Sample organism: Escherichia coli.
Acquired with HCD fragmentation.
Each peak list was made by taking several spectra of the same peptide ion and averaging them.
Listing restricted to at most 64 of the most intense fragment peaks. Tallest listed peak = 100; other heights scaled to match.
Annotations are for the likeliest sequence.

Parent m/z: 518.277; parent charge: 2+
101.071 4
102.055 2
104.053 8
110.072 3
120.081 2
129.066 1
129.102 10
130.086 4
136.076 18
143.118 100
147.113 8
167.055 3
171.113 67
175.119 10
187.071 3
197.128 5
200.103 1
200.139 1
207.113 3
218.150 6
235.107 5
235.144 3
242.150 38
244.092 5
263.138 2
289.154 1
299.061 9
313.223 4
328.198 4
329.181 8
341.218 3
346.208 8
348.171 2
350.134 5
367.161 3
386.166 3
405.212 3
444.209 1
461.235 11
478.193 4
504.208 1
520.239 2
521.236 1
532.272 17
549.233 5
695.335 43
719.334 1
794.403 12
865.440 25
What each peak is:
  147.113 y1
  218.150 y2
  346.208 y3
  461.235 y4
  532.272 y5
  695.335 y6
  348.171 y6(2+)
  794.403 y7
  865.440 y8
  171.113 b2
  242.150 b3
  341.218 b4
  129.102 y1-H2O
  130.086 y1-NH3
  200.139 y2-H2O
  328.198 y3-H2O
  329.181 y3-NH3
  444.209 y4-NH3
  143.118 a2
  313.223 a4
  187.071 internal AD
  200.103 internal QA
  207.113 internal YA-CO
  235.107 internal YA
  235.144 internal VY-CO
  244.092 internal DQ
  263.138 internal VY
  350.134 internal YAD
  386.166 internal ADQA
  405.212 internal AVYA
  478.193 internal YADQ
  101.071 Q immonium
  136.076 Y immonium
Candidate: AVAVYADQAK (prob. 99%)
Modifications: none
Chemical formula: C46H74N12O15
Explained intensity: 88%
Protein match: Aerobic C4-dicarboxylate transport protein (dctA, P0A830)
Protein positions: 116-125
Taxon: Escherichia coli
Residues the ladder does not order: A1-V2